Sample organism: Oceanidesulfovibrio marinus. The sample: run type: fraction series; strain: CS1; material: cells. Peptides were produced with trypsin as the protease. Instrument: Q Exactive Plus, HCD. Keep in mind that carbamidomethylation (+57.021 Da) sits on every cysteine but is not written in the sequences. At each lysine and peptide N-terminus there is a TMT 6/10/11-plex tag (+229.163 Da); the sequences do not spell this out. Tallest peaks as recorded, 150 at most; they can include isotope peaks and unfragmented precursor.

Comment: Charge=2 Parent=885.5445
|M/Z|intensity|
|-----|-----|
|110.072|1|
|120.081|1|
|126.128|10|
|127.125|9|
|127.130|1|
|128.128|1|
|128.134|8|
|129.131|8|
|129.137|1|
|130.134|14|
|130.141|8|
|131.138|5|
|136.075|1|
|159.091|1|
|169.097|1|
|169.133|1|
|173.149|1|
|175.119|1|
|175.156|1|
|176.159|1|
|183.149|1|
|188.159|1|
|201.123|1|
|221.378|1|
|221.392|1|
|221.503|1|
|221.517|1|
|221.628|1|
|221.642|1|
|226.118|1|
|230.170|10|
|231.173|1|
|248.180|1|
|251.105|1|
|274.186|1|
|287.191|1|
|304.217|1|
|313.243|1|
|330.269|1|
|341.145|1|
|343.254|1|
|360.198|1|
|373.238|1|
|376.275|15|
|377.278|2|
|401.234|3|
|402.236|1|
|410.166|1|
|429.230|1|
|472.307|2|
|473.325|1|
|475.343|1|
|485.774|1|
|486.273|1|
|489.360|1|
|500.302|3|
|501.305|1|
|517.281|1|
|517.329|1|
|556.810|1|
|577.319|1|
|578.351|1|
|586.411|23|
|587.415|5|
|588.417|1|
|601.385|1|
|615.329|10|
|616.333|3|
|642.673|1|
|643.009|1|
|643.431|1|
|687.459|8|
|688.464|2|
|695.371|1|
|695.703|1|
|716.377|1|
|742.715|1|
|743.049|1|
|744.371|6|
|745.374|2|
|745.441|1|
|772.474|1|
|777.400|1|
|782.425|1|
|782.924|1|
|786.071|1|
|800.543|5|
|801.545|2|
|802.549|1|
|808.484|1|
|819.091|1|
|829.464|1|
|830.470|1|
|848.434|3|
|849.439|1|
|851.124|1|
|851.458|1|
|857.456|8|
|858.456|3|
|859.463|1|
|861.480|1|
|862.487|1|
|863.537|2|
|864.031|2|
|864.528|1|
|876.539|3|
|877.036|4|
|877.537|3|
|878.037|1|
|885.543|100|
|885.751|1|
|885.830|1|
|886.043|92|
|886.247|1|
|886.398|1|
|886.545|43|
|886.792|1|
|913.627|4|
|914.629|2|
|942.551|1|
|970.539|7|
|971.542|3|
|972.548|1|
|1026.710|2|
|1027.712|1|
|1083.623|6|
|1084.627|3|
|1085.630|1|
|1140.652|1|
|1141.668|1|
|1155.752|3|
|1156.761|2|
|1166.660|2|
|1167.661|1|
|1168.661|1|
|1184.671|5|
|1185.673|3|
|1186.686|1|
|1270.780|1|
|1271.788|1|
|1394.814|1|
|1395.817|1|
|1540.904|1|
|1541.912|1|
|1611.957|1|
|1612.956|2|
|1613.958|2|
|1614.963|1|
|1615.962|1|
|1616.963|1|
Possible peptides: {"GNVDEIILTPIK": "99%"}
Mods: only the fixed ones
Elemental formula: C75[13C]8H142N16[15N]2O23
Theoretical neutral mass: 1769.0704 Da
Precursor mass error: +2.3 ppm
Explained intensity: 89%
Specificity: one end was not made by the enzyme
Peak labels: 885.543 (prec^2), 886.043 (prec^2+i), 886.545 (prec^2+2i), 586.411 (y3), 376.275 (y1), 130.134 (tag reporter), 615.329 (b4), 126.128 (tag reporter), 230.170 (cleaved tag), 127.125 (tag reporter), 128.134 (tag reporter), 687.459 (y4), 130.141 (tag reporter), 129.131 (tag reporter), 857.456 (b6), 970.539 (b7), 744.371 (b5), 1083.623 (b8), 587.415 (y3+i), 1184.671 (b9), 800.543 (y5), 131.138 (tag reporter), 877.036 (prec-17^2), 913.627 (y6), 1185.673 (b9+i), 971.542 (b7+i), 401.234 (b2), 1084.627 (b8+i), 1155.752 (y8), 500.302 (b3), 876.539 (prec-18^2), 858.456 (b6+i), 877.537 (prec-17^2+i), 616.333 (b4+i), 688.464 (y4+i), 377.278 (y1+i), 1166.660 (b9-18), 472.307 (a3), 801.545 (y5+i), 1156.761 (y8+i), 1026.710 (y7), 914.629 (y6+i), 745.374 (b5+i), 1167.661 (b9-18+i), 287.191 (b1), 1270.780 (y9), 829.464 (a6), 1394.814 (b11), 1271.788 (y9+i), 716.377 (a5), 1027.712 (y7+i), 588.417 (y3+2i), 1085.630 (b8+2i), 127.130 (tag reporter), 128.128 (tag reporter), 129.137 (tag reporter), 1395.817 (b11+i), 878.037 (prec-17^2+2i), 489.360 (y2), 830.470 (a6+i), 1186.686 (b9+2i), 231.173 (cleaved tag+i), 972.548 (b7+2i), 501.305 (b3+i), 373.238 (a2), 859.463 (b6+2i), 402.236 (b2+i), 802.549 (y5+2i), 1168.661 (b9-18+2i)